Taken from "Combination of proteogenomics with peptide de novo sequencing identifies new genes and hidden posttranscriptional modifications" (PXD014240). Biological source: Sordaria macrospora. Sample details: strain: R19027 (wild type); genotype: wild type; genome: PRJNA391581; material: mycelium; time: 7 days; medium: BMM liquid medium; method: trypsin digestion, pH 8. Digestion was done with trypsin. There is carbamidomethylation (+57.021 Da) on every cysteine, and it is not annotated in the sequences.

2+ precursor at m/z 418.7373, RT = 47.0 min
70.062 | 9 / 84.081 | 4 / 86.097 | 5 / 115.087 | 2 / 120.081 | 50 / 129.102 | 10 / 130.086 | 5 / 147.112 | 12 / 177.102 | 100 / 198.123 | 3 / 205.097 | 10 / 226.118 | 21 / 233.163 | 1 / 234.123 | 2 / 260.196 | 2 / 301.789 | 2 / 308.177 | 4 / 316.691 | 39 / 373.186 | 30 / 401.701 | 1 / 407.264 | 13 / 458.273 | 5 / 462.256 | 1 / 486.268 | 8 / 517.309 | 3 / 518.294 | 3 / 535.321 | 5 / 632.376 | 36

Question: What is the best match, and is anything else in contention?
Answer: {"GFPQFIK": "almost certain, 99%"}

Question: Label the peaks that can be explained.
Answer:
y1 +K	147.112
y2 +I	260.196
y3 +F	407.264
y4 +Q	535.321
y5 +P	632.376
y5++	316.691
b2 +GF	205.097
y1-H2O	129.102
y1-NH3	130.086
y4-H2O	517.309
y4-NH3	518.294
y5-NH3++	308.177
a2	177.102
internal PQ-CO	198.123
internal PQ	226.118
internal FPQ	373.186
internal PQFI	486.268
K-NH3 immonium	84.081
L/I immonium	86.097
F immonium	120.081

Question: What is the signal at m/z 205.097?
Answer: m/z 205.097 is identified as b2, representing the first 2 residues (GF), charge 1+.

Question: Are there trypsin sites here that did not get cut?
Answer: It has none.

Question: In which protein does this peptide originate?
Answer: Saccharopine dehydrogenase [NADP(+), L-glutamate-forming] (SMACR_02595, A0A8S9A061), residues 243 to 249.

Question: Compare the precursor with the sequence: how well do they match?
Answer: That is an error of +1.0 ppm, since the calculated m/z is 418.7369.